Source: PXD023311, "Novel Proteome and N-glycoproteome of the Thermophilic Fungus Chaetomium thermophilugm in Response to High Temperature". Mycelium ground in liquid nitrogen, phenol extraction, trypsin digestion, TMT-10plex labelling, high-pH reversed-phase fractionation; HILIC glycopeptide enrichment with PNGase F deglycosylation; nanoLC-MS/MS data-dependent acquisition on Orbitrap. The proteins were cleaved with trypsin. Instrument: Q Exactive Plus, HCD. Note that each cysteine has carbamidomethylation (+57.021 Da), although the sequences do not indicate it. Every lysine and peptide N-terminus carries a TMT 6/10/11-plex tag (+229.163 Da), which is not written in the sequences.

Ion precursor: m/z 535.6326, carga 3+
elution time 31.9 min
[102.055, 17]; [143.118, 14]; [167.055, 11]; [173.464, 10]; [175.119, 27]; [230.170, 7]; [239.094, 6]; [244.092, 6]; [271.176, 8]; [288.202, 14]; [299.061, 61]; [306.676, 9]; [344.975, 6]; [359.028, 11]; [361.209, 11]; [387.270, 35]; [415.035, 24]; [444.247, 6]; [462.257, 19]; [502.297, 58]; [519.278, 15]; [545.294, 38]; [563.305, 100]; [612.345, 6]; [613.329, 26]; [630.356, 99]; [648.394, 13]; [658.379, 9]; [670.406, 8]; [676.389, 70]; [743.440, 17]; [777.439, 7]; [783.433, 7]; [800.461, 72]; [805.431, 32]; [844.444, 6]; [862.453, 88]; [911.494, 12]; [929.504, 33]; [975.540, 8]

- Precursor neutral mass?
  Result 1603.876 Da; calc: (m/z − 1.00728) × 3.

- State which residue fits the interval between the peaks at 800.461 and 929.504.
  Measured gap 129.043 versus residue mass 129.043: a match to glutamate (E).

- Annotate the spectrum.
  175.119 is y1 +R | 288.202 is y2 +L | 387.270 is y3 +V | 502.297 is y4 +D | 630.356 is y5 +Q | 743.440 is y6 +L | 800.461 is y7 +G | 929.504 is y8 +E | 361.209 is b1 +M | 462.257 is b2 +T | 563.305 is b3 +T | 676.389 is b4 +L | 805.431 is b5 +E | 862.453 is b6 +G | 975.540 is b7 +L | 271.176 is y2-NH3 | 612.345 is y5-H2O | 613.329 is y5-NH3 | 306.676 is y5-H2O²⁺ | 783.433 is y7-NH3 | 911.494 is y8-H2O | 444.247 is b2-H2O | 545.294 is b3-H2O | 658.379 is b4-H2O | 844.444 is b6-H2O | 648.394 is a4 | 777.439 is a5 | 244.092 is internal QD | 102.055 is immonium E | 230.170 is intact tag

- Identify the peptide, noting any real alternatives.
  MTTLEGLQDVLR
Posterior probability: 99%

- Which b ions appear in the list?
  b1, b2, b3, b4, b5, b6 and b7.

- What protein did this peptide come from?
  Protein-lysine N-methyltransferase EFM4 (EFM4, G0S6J0, Chaetomium thermophilum), residues 785 to 796.